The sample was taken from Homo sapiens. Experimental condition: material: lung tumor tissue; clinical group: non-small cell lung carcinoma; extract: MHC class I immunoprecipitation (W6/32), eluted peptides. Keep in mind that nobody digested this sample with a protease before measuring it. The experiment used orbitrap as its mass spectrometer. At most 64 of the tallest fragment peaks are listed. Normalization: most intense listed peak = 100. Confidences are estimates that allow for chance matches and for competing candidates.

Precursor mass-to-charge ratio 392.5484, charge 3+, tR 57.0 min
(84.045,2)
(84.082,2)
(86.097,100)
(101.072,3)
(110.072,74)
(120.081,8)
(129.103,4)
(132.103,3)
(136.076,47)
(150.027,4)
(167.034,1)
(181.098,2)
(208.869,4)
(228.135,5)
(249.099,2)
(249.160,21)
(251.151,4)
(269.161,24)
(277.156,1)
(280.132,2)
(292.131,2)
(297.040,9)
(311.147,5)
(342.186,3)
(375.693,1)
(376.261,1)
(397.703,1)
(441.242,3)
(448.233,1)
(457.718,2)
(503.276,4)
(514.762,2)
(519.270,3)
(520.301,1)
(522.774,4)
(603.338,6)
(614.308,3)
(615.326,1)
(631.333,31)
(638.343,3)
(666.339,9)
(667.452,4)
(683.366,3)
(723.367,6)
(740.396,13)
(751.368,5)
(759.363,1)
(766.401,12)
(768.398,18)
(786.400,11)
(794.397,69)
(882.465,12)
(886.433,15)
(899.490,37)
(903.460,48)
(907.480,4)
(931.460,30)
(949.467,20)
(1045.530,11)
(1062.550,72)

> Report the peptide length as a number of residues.
Peptide length = 9 residues.

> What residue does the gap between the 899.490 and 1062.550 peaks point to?
Taking the difference yields 163.060, in agreement with tyrosine (Y), residue mass 163.063.

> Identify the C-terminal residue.
Leucine or isoleucine, written L/I.

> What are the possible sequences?
LYQRAFQHL (99%)

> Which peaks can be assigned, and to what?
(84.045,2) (imm. Q-NH3)
(84.082,2) (?)
(86.097,100) (imm. L/I)
(101.072,3) (imm. Q)
(110.072,74) (imm. H)
(120.081,8) (imm. F)
(129.103,4) (?)
(132.103,3) (y1)
(136.076,47) (imm. Y)
(150.027,4) (?)
(167.034,1) (?)
(181.098,2) (?)
(208.869,4) (?)
(228.135,5) (?)
(249.099,2) (?)
(249.160,21) (a2)
(251.151,4) (y2-H2O)
(269.161,24) (y2)
(277.156,1) (b2)
(280.132,2) (?)
(292.131,2) (internal-YQ)
(297.040,9) (?)
(311.147,5) (?)
(342.186,3) (?)
(375.693,1) (?)
(376.261,1) (?)
(397.703,1) (?)
(441.242,3) (?)
(448.233,1) (internal-YQR)
(457.718,2) (?)
(503.276,4) (internal-QRAF)
(514.762,2) (?)
(519.270,3) (internal-YQRA)
(520.301,1) (?)
(522.774,4) (b8++)
(603.338,6) (?)
(614.308,3) (?)
(615.326,1) (y5)
(631.333,31) (?)
(638.343,3) (?)
(666.339,9) (?)
(667.452,4) (?)
(683.366,3) (?)
(723.367,6) (?)
(740.396,13) (?)
(751.368,5) (?)
(759.363,1) (?)
(766.401,12) (?)
(768.398,18) (?)
(786.400,11) (?)
(794.397,69) (?)
(882.465,12) (y7-NH3)
(886.433,15) (?)
(899.490,37) (y7)
(903.460,48) (?)
(907.480,4) (b7)
(931.460,30) (?)
(949.467,20) (?)
(1045.530,11) (y8-NH3)
(1062.550,72) (y8)

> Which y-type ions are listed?
y1, y2, y5, y7 and y8.

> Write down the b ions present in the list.
b2, b7 and b8.

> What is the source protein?
DNA-dependent protein kinase catalytic subunit (PRKDC, P78527), residues 3377 to 3385.

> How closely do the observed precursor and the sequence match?
The mass error is -1.2 ppm, as the calculated m/z is 392.5489.